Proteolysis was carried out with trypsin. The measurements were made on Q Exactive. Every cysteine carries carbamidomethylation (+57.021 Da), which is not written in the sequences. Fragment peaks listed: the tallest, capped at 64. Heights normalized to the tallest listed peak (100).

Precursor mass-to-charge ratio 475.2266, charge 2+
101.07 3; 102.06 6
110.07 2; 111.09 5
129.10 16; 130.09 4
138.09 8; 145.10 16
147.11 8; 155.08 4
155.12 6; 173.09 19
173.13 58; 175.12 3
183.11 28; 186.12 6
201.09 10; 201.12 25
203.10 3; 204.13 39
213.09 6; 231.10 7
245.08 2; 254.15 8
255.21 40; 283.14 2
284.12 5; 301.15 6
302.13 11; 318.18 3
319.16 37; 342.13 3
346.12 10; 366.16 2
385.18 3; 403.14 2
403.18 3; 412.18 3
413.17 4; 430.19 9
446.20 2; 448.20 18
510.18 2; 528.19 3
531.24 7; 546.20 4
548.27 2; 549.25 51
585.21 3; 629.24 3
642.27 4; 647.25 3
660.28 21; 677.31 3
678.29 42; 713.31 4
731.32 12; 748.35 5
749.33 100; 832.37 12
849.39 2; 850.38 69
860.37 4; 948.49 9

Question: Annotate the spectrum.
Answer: 102.06 (imm(E)); 129.10 (y1-H2O); 130.09 (y1-NH3); 145.10 (internal-TA-CO); 147.11 (y1); 155.08 (internal-TA-H2O); 173.09 (internal-TA); 173.13 (a2); 183.11 (b2-H2O); 186.12 (y2-H2O); 201.09 (internal-AE); 201.12 (b2); 203.10 (internal-ET-CO); 204.13 (y2); 213.09 (internal-ET-H2O); 231.10 (internal-ET); 245.08 (internal-EN[Deamidated]); 254.15 (b3-H2O); 301.15 (y3-H2O); 302.13 (y3-NH3); 319.16 (y3); 346.12 (internal-TEN[Deamidated]); 366.16 (y7-H2O++); 403.18 (internal-TAET); 430.19 (y4-H2O); 448.20 (y4); 531.24 (y5-H2O); 549.25 (y5); 660.28 (y6-H2O); 678.29 (y6); 731.32 (y7-H2O); 749.33 (y7); 832.37 (y8-H2O); 850.38 (y8)

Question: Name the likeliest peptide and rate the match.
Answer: VTAETEN[Deamidated]GK, probability 99%